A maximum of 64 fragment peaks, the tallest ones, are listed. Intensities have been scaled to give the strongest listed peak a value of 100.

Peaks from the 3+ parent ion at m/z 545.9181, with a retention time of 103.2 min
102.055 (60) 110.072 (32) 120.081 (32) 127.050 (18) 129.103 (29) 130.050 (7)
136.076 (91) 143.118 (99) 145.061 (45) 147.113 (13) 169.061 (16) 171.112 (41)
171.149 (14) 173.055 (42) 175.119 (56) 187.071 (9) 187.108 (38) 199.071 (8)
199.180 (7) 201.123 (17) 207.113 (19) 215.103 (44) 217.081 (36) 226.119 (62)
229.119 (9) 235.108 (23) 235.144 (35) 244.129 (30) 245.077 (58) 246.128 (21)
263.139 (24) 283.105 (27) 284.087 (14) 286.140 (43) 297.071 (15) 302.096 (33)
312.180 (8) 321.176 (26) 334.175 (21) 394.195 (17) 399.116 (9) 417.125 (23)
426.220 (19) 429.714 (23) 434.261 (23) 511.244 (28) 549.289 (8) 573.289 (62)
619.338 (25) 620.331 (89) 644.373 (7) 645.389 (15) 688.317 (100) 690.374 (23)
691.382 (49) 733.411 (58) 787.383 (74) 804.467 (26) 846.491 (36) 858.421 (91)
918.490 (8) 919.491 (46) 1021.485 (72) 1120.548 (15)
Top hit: DGEDVVYAVDFNHR, probability 0.99
Elemental formula: C71H102N20O25
Mass error: -0.0 ppm
Matched intensity: 58%
Backbone bonds with an ion: 12 of 13
Precursor neutral mass: 1634.732 Da
Stretches of unproven order: D1-G2
Annotated peaks: 175.12 = y(1) | 312.18 = y(2) | 426.22 = y(3) | 573.29 = y(4) | 688.32 = y(5) | 787.38 = y(6) | 394.20 = y(6)²⁺ | 858.42 = y(7) | 429.71 = y(7)²⁺ | 1021.49 = y(8) | 511.24 = y(8)²⁺ | 1120.55 = y(9) | 173.06 = b(2) | 302.10 = b(3) | 417.13 = b(4) | 284.09 = b(3)-H2O | 399.12 = b(4)-H2O | 145.06 = a(2) | 169.06 = int. GE-H2O | 187.07 = int. GE | 187.11 = int. DV-CO | 207.11 = int. YA-CO | 215.10 = int. DV | 217.08 = int. ED-CO | 235.11 = int. YA | 235.14 = int. VY-CO | 245.08 = int. ED | 263.14 = int. VY | 334.18 = int. VYA | 102.06 = immonium E | 110.07 = immonium H | 120.08 = immonium F | 136.08 = immonium Y
Another precursor seems to contribute: GIDLATTLER, 2+, precursor 544.80. Ions: 171.11 = b(2) | 286.14 = b(3) | 619.34 = y(5) | 690.37 = y(6) | 918.49 = y(8)

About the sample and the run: enzyme=trypsin. Recorded on Q Exactive.